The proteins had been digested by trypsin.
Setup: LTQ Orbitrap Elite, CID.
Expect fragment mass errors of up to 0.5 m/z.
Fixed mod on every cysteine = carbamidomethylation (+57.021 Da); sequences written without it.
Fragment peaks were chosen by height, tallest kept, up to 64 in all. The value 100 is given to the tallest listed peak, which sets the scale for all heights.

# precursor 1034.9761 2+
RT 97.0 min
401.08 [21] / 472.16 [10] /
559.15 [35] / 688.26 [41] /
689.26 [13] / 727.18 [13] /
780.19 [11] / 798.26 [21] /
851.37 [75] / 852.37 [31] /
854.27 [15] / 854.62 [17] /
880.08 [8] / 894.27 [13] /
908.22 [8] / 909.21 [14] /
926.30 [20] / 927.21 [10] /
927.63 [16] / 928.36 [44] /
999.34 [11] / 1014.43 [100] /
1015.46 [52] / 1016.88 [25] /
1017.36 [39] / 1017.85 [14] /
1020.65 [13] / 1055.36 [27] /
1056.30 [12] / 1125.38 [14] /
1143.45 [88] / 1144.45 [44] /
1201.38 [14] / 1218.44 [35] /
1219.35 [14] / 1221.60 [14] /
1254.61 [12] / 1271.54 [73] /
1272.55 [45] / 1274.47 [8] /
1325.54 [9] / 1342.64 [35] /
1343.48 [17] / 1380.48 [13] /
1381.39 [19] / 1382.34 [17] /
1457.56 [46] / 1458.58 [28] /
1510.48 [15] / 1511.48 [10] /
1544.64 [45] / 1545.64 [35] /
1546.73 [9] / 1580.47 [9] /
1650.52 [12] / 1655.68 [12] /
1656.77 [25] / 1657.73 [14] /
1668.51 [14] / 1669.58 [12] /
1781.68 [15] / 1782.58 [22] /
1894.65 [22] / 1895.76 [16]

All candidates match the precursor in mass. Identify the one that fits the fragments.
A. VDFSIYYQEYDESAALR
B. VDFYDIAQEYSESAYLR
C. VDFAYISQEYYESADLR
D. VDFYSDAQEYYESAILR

Answer D: VDFYSDAQEYYESAILR.

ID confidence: almost certain
Assignments: y3 at 401.08 | y4 at 472.16 | y5 at 559.15 | y6 at 688.26 | y6 iso1 at 689.26 | b6 at 727.18 | b7-18 at 780.19 | b7 at 798.26 | y7 at 851.37 | y7 iso1 at 852.37 | y14^2 at 854.62 | b8-18 at 908.22 | b8-17 at 909.21 | b8 at 926.30 | b8 iso1 at 927.21 | y15^2 at 928.36 | y8 at 1014.43 | y8 iso1 at 1015.46 | b9 at 1055.36 | b9 iso1 at 1056.30 | y9-18 at 1125.38 | y9 at 1143.45 | y9 iso1 at 1144.45 | b10-17 at 1201.38 | b10 at 1218.44 | b10 iso1 at 1219.35 | y10 at 1271.54 | y10 iso1 at 1272.55 | y11-17 at 1325.54 | y11 at 1342.64 | y11 iso1 at 1343.48 | b11 at 1381.39 | b11 iso1 at 1382.34 | y12 at 1457.56 | y12 iso1 at 1458.58 | b12 at 1510.48 | b12 iso1 at 1511.48 | y13 at 1544.64 | y13 iso1 at 1545.64 | b13-17 at 1580.47 | b14-18 at 1650.52 | b14 at 1668.51 | b14 iso1 at 1669.58 | b15 at 1781.68 | b16 at 1894.65 | b16 iso1 at 1895.76